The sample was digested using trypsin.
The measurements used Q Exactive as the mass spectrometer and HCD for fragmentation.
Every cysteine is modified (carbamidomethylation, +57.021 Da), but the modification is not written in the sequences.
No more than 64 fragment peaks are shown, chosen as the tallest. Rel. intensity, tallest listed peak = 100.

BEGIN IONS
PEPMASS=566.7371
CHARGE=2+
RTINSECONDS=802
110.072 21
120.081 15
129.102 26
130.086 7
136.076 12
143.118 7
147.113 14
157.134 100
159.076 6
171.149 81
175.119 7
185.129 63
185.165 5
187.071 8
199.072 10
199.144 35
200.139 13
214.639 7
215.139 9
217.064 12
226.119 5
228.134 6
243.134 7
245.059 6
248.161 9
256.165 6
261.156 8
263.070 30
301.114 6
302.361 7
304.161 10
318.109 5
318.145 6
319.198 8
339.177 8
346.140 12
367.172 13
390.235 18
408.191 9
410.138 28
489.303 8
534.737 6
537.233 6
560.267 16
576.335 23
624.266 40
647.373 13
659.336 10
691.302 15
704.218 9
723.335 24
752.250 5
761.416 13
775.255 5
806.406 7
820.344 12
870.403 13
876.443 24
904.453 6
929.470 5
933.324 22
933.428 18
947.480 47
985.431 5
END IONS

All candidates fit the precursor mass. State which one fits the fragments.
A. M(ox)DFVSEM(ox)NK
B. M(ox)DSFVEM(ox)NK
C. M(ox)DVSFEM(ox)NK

The peptide is M(ox)DFVSEM(ox)NK (A). Matched b and y ions stand at 10 for A, 7 for B and 7 for C.

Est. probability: 0.99
Peak assignments:
120.081 → immonium F
129.102 → y1-H2O
130.086 → y1-NH3
147.113 → y1
199.072 → b2-CH4SO
245.059 → b2-H2O
261.156 → y2
263.070 → b2
346.140 → b3-CH4SO
408.191 → y3
410.138 → b3
534.737 → precursor-CH4SO++
537.233 → y4
560.267 → y5-CH4SO
624.266 → y5
659.336 → y6-CH4SO
723.335 → y6
806.406 → y7-CH4SO
870.403 → y7
985.431 → y8
Likely interfering peptide: ALADNASVAATK/2 at m/z 566.31, with b2 185.129, y2 248.161, b3 256.165, y3 319.198, y4 390.235, y5 489.303, y6 576.335, y7 647.373, y8 761.416, y9 876.443, y10 947.480